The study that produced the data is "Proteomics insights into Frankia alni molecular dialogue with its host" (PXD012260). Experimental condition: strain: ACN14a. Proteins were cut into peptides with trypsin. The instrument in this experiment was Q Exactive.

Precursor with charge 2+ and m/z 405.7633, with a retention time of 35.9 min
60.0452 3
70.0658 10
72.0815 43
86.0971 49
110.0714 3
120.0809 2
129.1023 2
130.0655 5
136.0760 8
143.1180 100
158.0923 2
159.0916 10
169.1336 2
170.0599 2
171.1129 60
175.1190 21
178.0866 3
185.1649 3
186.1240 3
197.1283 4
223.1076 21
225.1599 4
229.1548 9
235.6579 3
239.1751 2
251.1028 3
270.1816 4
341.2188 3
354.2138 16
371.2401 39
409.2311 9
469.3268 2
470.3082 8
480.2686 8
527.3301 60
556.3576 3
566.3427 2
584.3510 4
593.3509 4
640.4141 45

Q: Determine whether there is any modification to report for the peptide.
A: Nope.

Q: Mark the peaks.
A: 175.1190 y1 +R, 371.2401 y3 +PV, 470.3082 y4 +V, 235.6579 y4^2, 527.3301 y5 +G, 640.4141 y6 +L, 171.1129 b2 +AV, 341.2188 b4 +LG, 158.0923 y1-NH3, 354.2138 y3-NH3, 143.1180 a2, 169.1336 int. VP-CO, 197.1283 int. VP, 270.1816 int. VLG, 70.0658 imm P, 72.0815 imm V, 86.0971 imm L/I

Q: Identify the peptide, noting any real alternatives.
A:
1. AVLGVPVR - near certain

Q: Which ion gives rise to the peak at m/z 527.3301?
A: m/z 527.3301 = y5; the last 5 residues (GVPVR), charge 1+.

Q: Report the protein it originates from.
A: Transcriptional activator protein traR (FRAAL6620, Q0RBE3), residues 116 to 123.

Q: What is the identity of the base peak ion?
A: You are looking at a2 at m/z 143.1180, which corresponds to the first 2 residues (AV), charge 1+, minus CO.